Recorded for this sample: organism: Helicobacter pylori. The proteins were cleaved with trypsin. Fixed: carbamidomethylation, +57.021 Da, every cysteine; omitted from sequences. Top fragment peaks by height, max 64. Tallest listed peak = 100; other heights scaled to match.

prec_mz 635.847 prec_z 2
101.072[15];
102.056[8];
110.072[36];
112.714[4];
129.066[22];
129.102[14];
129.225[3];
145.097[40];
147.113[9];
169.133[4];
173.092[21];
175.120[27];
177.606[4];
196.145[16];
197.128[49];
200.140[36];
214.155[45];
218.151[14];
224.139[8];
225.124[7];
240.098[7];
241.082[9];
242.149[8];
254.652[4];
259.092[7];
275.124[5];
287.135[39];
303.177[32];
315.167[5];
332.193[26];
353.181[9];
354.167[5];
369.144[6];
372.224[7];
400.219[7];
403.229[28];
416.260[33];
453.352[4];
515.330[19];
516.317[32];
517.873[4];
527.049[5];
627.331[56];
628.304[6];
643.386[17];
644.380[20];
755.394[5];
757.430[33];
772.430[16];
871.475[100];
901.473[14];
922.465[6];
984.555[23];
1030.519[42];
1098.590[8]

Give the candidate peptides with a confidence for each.
  TANINNQVIQR, very high, 99%

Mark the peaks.
mz,ion
101.072,Imm-Q
145.097,a2
173.092,b2
175.120,y1
214.155,IQ-CO internal
242.149,IQ internal
287.135,b3
303.177,y2
372.224,a4
400.219,b4
416.260,y3
515.330,y4
627.331,prec-NH3²⁺
628.304,b6
643.386,y5
757.430,y6
871.475,y7
984.555,y8
1098.590,y9

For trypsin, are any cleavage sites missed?
Zero.

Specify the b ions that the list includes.
b2, b3, b4 and b6.

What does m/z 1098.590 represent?
For m/z 1098.590, the assignment is y9: the last 9 residues (NINNQVIQR), charge 1+.